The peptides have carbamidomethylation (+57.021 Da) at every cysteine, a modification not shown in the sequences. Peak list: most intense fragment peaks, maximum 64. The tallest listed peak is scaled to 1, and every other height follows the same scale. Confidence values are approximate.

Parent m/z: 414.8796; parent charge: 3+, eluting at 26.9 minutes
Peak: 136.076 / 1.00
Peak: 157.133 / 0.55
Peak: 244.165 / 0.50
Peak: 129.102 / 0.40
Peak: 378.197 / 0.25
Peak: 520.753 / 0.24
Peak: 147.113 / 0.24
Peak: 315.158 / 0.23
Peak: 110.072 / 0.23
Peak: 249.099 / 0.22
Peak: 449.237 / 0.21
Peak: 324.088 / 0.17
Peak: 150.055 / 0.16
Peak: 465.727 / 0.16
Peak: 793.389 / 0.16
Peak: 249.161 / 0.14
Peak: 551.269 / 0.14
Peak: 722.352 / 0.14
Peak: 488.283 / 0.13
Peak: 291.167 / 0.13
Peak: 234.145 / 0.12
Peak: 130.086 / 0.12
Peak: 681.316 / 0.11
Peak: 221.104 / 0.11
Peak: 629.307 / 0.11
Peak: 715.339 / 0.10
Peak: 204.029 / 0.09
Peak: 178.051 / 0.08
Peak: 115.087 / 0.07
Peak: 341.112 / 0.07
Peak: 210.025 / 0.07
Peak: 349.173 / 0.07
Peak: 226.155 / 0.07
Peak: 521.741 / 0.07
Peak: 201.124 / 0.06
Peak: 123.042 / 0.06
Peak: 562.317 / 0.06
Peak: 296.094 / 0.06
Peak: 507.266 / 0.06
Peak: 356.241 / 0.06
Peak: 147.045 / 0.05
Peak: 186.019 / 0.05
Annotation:
147.113 → y1 +K
234.145 → y2 +S
291.167 → y3 +G
378.197 → y4 +S
449.237 → y5 +A
562.317 → y6 +I
722.352 → y7 +C
793.389 → y8 +A
465.727 → y9(2+) +H
681.316 → b6
129.102 → y1-H2O
130.086 → y1-NH3
520.753 → y10-H2O(2+)
157.133 → a2
110.072 → Imm-H
Sequence: ALQHACIASGSK
Confidence: confident, 99%
Formula: C51H87N17O17S
Error: -1.4 ppm
Cleavages seen: 9 of 11
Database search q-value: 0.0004
Precursor neutral mass: 1241.617 Da
Order not shown by the fragments: A1-Q3

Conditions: Peptides were produced with trypsin as the protease. Precursors were fragmented using HCD; instrument: Q Exactive.